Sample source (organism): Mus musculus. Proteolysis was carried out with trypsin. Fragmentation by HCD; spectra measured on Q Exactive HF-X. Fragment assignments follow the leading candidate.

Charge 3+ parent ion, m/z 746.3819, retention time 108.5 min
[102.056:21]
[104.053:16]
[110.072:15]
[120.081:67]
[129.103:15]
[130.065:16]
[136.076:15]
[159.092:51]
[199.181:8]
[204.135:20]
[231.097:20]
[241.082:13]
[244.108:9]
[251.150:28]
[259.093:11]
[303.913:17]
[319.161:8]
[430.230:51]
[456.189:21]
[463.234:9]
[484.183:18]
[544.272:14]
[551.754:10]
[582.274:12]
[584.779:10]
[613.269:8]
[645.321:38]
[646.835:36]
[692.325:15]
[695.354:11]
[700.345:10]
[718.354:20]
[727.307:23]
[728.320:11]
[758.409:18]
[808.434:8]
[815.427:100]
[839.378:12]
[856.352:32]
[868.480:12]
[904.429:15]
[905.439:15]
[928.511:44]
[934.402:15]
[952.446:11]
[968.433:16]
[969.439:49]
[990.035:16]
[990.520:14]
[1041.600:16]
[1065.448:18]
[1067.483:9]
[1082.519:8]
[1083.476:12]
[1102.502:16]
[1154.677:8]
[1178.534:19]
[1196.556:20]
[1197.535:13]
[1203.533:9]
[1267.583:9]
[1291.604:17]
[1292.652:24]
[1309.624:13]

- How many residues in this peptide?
  Its length is 20 residues.

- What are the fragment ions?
  204.135 (y2 +GK), 430.230 (y4 +PE), 544.272 (y5 +N), 645.321 (y6 +T), 758.409 (y7 +I), 815.427 (y8 +G), 928.511 (y9 +L), 1041.600 (y10 +I), 1154.677 (y11 +L), 868.480 (y16²⁺), 990.035 (y18²⁺ +GW), 259.093 (b2 +EE), 1083.476 (b9), 1196.556 (b10 +L), 1309.624 (b11 +I), 129.103 (y1-H2O), 241.082 (b2-H2O), 484.183 (b4-H2O), 934.402 (b8-H2O), 1065.448 (b9-H2O), 1178.534 (b10-H2O), 1291.604 (b11-H2O), 102.056 (a1), 231.097 (a2), 244.108 (internal GW), 104.053 (immonium M), 110.072 (immonium H), 159.092 (immonium W)

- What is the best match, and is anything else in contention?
  EEGWLAEHMLILGITNPEGK (0.99)
Likely interfering peptide: LHPDPGTWESFLENFM[Oxidation]DGK, charge 3, m/z 746.00; its peaks: 251.150 (b2), 319.161 (y3), 463.234 (b4), 613.269 (y5), 718.354 (b7), 727.307 (y6), 856.352 (y7), 904.429 (b8), 969.439 (y8), 1203.533 (y10), 1267.583 (b11)